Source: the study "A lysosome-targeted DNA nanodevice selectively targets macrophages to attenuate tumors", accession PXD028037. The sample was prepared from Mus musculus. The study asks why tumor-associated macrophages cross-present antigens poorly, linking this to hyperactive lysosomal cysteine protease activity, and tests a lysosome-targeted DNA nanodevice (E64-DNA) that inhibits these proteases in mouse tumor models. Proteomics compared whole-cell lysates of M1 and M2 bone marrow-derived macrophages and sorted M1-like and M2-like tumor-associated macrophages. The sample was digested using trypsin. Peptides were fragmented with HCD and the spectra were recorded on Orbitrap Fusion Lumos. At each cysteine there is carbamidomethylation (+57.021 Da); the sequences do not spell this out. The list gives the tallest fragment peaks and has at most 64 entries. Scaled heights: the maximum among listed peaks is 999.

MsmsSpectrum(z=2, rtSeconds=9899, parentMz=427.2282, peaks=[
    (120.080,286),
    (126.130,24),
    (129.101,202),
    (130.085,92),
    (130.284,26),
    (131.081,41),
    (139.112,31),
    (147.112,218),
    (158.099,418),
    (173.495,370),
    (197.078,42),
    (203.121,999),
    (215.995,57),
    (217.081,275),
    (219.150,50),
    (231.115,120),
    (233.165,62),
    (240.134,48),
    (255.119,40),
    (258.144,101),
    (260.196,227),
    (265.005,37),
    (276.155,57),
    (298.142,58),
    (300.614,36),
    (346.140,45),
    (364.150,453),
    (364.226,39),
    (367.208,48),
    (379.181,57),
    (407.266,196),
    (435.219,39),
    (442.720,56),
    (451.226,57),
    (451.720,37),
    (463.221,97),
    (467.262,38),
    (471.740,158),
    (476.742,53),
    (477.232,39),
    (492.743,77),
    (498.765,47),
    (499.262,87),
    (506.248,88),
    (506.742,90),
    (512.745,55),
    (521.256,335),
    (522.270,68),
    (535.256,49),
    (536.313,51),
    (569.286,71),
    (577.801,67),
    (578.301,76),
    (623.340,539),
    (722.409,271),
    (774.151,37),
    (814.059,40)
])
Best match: MVSEFLK
Estimated confidence: 0.99
Other possibilities: none close
Mods: none
Formula: C39H64N8O11S
Monoisotopic mass: 852.4415 Da
Mass error: +0.4 ppm
Bonds covered: 6 of 6
Neutral mass: 852.442 Da
Stretches of unproven order: none
Annotated peaks: 147.112 [y1 +K] | 260.196 [y2 +L] | 407.266 [y3 +F] | 536.313 [y4 +E] | 623.340 [y5 +S] | 722.409 [y6 +V] | 231.115 [b2 +MV] | 129.101 [y1-H2O] | 130.085 [y1-NH3] | 203.121 [a2] | 217.081 [internal SE] | 346.140 [internal SEF-H2O] | 364.150 [internal SEF] | 463.221 [internal VSEF] | 477.232 [internal SEFL] | 120.080 [immonium F]